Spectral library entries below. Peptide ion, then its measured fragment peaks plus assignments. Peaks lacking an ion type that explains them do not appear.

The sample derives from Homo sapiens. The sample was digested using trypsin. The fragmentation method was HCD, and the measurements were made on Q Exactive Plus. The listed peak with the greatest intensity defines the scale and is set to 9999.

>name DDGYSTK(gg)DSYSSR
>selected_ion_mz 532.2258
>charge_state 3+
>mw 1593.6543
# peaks
158.09 486 (y1-NH3)
161.09 767 (internal ST-CO)
175.07 462 (internal SS)
175.12 1697 (y1)
189.09 784 (internal ST)
203.07 7821 (a2)
223.11 876 (internal YS-CO)
231.06 6044 (b2)
251.10 491 (internal YS)
262.15 1323 (y2)
270.07 494 (b3-H2O)
288.08 3693 (b3)
332.16 546 (y3-NH3)
349.18 7143 (y3)
358.17 644 (internal K(gg)D)
413.21 721 (internal STK(gg)-H2O)
423.15 1163 (internal DGYS)
431.23 619 (internal STK(gg))
469.72 575 (y7-H2O++)
478.73 1889 (y7++)
512.25 4262 (y4)
520.25 465 (y8-H2O++)
529.25 1418 (y8++)
563.76 748 (y9-H2O++)
572.77 1388 (y9++)
581.27 659 (y5-H2O)
599.28 6586 (y5)
654.30 498 (y10++)
696.30 840 (y6-H2O)
714.31 9999 (y6)
956.45 2136 (y7)
1057.49 917 (y8)
1144.53 1056 (y9)
Estimated probability: 99%